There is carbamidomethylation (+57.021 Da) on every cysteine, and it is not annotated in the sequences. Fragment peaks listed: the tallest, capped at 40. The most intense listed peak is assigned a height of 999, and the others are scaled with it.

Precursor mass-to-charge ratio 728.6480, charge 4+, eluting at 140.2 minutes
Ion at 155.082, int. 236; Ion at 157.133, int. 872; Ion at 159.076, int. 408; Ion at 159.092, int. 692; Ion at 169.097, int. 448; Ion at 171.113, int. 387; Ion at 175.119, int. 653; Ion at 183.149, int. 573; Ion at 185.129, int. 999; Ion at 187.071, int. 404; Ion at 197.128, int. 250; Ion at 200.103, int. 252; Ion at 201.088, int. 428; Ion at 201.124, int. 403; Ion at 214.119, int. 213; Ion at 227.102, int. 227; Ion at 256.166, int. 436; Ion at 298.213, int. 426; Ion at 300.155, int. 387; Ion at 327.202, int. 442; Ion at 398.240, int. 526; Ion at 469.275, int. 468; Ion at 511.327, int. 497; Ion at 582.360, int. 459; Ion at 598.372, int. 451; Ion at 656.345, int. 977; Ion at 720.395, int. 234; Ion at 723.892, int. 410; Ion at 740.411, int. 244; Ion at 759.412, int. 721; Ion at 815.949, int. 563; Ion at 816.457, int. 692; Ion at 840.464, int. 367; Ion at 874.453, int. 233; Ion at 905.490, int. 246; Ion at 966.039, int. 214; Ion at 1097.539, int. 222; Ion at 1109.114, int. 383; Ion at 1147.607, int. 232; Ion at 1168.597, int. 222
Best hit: IAAAALAADDVDALLAADLGGKSVADTLTAK, probability 0.90
Molecular formula: C126H215N33O45 | Matched intensity: 57% | Protein match: Elongation factor Ts (tsf, Q5LRZ5) | Location: 95-125 | Species: Ruegeria pomeroyi
Assignments: 905.490 is y9; 723.892 is y15²⁺; 759.412 is y16²⁺ +A; 815.949 is y17²⁺ +L; 185.129 is b2 +IA; 256.166 is b3 +A; 327.202 is b4 +A; 398.240 is b5 +A; 511.327 is b6 +L; 582.360 is b7 +A; 1097.539 is b12; 1168.597 is b13 +A; 201.124 is y2-NH3; 157.133 is a2; 159.076 is internal-AD-CO; 171.113 is internal-LG; 187.071 is internal-AD; 214.119 is internal-AAA; 298.213 is internal-ALL; 300.155 is internal-DAL; 816.457 is y17²⁺ isotope

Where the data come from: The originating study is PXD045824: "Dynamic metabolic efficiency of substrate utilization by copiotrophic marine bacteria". The study's record names Alteromonas macleodii and Ruegeria pomeroyi DSS-3. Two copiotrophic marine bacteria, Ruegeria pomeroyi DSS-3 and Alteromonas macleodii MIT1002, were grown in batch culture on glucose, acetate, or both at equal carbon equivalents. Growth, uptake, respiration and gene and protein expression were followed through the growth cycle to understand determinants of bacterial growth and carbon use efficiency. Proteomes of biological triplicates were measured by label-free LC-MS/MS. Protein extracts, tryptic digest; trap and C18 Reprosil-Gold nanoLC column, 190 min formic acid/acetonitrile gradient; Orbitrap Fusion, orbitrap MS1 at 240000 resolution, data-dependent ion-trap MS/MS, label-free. Conditions of this sample: strain: DSS-3; material: cells; medium: glucose + acetate. The proteins were cleaved with trypsin. MS used: Orbitrap Fusion.